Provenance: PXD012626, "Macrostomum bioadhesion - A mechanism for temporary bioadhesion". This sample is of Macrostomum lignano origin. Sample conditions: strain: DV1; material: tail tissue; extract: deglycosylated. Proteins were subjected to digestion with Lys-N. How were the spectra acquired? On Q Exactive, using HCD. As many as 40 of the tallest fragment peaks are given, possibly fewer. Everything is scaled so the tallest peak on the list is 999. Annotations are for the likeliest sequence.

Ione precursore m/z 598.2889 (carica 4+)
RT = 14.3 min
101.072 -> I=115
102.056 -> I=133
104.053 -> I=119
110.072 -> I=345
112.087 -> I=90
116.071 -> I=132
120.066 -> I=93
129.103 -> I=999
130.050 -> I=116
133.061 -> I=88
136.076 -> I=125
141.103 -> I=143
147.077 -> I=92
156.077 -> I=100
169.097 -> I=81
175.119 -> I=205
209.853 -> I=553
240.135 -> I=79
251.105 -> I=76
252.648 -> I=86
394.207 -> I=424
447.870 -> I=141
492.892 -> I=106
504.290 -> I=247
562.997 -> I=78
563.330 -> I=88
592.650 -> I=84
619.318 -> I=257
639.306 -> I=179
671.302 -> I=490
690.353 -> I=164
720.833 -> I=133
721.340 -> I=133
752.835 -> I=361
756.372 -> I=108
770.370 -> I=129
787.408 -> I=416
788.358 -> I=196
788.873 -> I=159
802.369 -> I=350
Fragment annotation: {"y1": 175.119, "y5": 504.290, "y5 2+": 252.648, "y6": 619.318, "y7": 690.353, "y8": 787.408, "y8 2+": 394.207, "b10 2+": 671.302, "b10 3+": 447.870, "b11 2+": 752.835, "b12 2+": 802.369, "b2-H2O": 240.135, "internal-PA-CO": 141.103, "internal-PA": 169.097, "imm(E)": 102.056, "imm(M)": 104.053, "imm(H)": 110.072, "imm(R-NH3)": 112.087, "imm(Y)": 136.076}
Top hit: KERHNREM(ox)EDYVPADGSKGR, 90%
Modifications: oxidation on M8
Precursor error: +3.0 ppm
Bond coverage: 7 of 19